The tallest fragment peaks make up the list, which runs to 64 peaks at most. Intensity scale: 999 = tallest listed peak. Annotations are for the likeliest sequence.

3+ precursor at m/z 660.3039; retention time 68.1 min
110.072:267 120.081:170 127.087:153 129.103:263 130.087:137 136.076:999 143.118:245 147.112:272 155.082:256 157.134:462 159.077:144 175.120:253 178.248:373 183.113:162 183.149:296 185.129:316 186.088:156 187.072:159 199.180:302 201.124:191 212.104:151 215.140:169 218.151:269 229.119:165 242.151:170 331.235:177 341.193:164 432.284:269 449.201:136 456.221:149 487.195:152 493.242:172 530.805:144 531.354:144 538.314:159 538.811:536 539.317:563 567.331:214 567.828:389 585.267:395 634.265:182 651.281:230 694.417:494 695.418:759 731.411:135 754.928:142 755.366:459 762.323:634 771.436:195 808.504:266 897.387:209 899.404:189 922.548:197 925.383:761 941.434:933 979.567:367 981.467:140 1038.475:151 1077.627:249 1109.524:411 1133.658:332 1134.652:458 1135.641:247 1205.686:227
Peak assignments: {"136.076": "immonium Y", "941.434": "y9", "925.383": "b7", "762.323": "b6", "755.366": "y7", "585.267": "y5", "147.112": "y1", "110.072": "immonium H", "129.103": "y1-H2O", "897.387": "a7", "634.265": "b5", "120.081": "immonium F", "341.193": "y3", "487.195": "b4", "1038.475": "b8", "456.221": "y4", "130.087": "y1-NH3"}
Top hit: DSFHFQYLGEGIEN(deam)GHK
Confidence in the match: high, 99%
Mods: deamidation on N14
Chemical formula: C89H123N23O29
Monoisotopic mass: 1977.8857 Da
Precursor mass error: +2.1 ppm
Bonds covered: 10 of 16
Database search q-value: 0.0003
From protein: SLH domain-containing protein (Moth_2088, Q2RGQ8)
Protein positions: 324-340
Taxon: Moorella thermoacetica
Measured neutral mass: 1977.890 Da

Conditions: Species: Moorella thermoacetica ATCC 39073. Experimental condition: strain: ATCC 39073. The proteins were cleaved with trypsin. The measurements used Orbitrap Fusion Lumos as the mass spectrometer and HCD for fragmentation.